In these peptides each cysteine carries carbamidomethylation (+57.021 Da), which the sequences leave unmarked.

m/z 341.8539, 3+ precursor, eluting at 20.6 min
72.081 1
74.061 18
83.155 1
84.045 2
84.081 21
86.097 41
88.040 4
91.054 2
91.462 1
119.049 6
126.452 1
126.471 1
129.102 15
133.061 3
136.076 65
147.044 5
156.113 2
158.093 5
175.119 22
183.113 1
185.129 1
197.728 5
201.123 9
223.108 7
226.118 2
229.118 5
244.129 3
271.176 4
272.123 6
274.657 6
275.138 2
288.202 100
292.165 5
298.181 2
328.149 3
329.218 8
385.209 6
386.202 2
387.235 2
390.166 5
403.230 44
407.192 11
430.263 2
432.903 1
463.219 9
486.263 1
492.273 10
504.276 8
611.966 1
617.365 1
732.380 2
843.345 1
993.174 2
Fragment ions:
175.119	y1
288.202	y2
403.230	y3
504.276	y4
617.365	y5
732.380	y6
292.165	b2
407.192	b3
158.093	y1-NH3
271.176	y2-NH3
386.202	y3-NH3
486.263	y4-H2O
244.129	y4-NH3++
275.138	b2-NH3
390.166	b3-NH3
201.123	int DL-CO
229.118	int DL
74.061	Imm-T
84.081	Imm-K-NH3
86.097	Imm-L/I
88.040	Imm-D
136.076	Imm-Y
Likeliest peptide: YKDLTDLR, probability 0.98
Modified residues: none
Formula: C45H74N12O15
Calculated monoisotopic mass: 1022.5397 Da
Error: +0.2 ppm
Bond coverage: 6 of 7
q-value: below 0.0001
Protein: GRIP domain-containing protein (SMACR_06837, A0A8S8ZL06)
Protein's organism: Sordaria macrospora
Observed mass: 1022.540 Da

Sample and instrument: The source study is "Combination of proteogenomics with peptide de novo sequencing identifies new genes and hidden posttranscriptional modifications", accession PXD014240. Taxon: Sordaria macrospora. Conditions of this sample: strain: R19027 (wild type); genotype: wild type; genome: PRJNA391581; material: mycelium; time: 7 days; medium: BMM liquid medium; method: trypsin digestion, pH 8. Cleaved with trypsin.